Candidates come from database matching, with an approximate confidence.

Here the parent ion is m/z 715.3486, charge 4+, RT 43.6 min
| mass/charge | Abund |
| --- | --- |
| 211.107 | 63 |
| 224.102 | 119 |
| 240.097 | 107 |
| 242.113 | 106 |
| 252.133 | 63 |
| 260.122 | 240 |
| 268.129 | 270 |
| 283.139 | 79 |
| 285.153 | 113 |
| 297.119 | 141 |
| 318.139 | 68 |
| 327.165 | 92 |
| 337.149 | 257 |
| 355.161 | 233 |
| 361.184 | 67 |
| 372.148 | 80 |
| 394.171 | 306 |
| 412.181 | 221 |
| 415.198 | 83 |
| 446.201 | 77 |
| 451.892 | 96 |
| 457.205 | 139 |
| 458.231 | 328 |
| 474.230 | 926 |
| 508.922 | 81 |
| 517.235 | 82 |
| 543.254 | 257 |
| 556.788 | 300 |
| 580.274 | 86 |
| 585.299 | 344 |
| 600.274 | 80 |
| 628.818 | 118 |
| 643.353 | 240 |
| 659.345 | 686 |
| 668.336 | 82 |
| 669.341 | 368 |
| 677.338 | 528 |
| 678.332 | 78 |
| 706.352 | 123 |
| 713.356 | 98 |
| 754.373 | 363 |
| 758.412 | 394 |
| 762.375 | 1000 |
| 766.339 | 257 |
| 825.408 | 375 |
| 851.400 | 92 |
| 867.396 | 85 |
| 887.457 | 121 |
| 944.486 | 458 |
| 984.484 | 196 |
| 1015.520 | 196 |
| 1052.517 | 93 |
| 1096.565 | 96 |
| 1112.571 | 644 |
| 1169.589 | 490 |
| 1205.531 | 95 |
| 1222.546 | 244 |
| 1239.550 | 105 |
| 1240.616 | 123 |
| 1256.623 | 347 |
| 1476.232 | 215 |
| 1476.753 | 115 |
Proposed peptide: GEQGPP(ox)GPPGFQGLP(ox)GPSGPAGEVGKP(ox)GER
Probability: 15%
Alternatives: GEQGPPGPP(ox)GFQGLP(ox)GPSGPAGEVGKP(ox)GER - 15%; none of these - 70%
The peaks do not settle the modification site.
Neutral mass: 2857.365 Da
Marked peaks (best match): 361.18 (y3), 474.23 (y4), 659.35 (y6), 758.41 (y7), 887.46 (y8), 944.49 (y9), 1015.52 (y10), 1112.57 (y11), 556.79 (y11^2+), 1169.59 (y12), 585.30 (y12^2+), 1256.62 (y13), 628.82 (y13^2+), 677.34 (y14^2+), 451.89 (y14^3+), 762.38 (y16^2+), 372.15 (b4), 1222.55 (b13), 457.21 (y4-17), 668.34 (y14-18^2+), 297.12 (b3-18), 1205.53 (b13-17), 211.11 (PP(ox) internal), 224.10 (GPS-18 internal), 242.11 (GPS internal), 252.13 (GPP internal), 268.13 (GPP(ox) internal), 283.14 (QGP internal), 355.16 (P(ox)GPS internal), 412.18 (EQGP internal)

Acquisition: The sample was sourced from Homo sapiens. Recorded for this sample: material: skin, hip; extract: insoluble ECM fraction (CNBr digest). Protease used: trypsin. Source instrument: LTQ Orbitrap Velos.